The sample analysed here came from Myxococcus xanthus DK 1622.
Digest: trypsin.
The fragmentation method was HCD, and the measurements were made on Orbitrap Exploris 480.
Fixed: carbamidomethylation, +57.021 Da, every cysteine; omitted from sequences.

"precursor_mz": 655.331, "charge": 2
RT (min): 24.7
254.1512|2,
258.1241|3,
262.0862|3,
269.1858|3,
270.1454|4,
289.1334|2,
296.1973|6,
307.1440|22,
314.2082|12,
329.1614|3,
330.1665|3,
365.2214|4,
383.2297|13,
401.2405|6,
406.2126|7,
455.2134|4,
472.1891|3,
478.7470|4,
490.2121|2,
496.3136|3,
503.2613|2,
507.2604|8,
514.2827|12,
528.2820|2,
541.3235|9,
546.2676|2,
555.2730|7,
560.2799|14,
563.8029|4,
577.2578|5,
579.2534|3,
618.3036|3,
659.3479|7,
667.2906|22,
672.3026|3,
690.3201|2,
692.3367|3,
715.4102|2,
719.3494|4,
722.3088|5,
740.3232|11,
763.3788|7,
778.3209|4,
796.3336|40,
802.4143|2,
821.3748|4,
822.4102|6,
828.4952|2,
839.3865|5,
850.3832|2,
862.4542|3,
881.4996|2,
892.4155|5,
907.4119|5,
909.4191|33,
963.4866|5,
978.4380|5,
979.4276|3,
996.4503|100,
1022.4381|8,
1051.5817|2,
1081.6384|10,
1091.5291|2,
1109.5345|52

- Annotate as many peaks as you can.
  y2 at 307.14; y3 at 406.21; y4 at 507.26; y5 at 667.29; y6 at 796.33; y7 at 909.42; y7++ at 455.21; y8 at 996.45; y9 at 1109.53; y9++ at 555.27; b3 at 314.21; b4 at 401.24; y2-H2O at 289.13; y6-H2O at 778.32; y8-H2O at 978.44; y8-NH3 at 979.43; y8-NH3++ at 490.21; y9-H2O at 1091.53; y9-H2O++ at 546.27; b3-H2O at 296.20; b4-H2O at 383.23; b5-H2O at 496.31; internal-CT at 262.09; internal-SLE at 330.17

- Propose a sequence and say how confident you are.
  SIISLECTVCK
Conf.: 99%
Looks chimeric with: NAHSATTWSGQYVGGAEAR (3+), giving y5 at 503.26; y6 at 560.28; y7 at 659.35; y8 at 822.41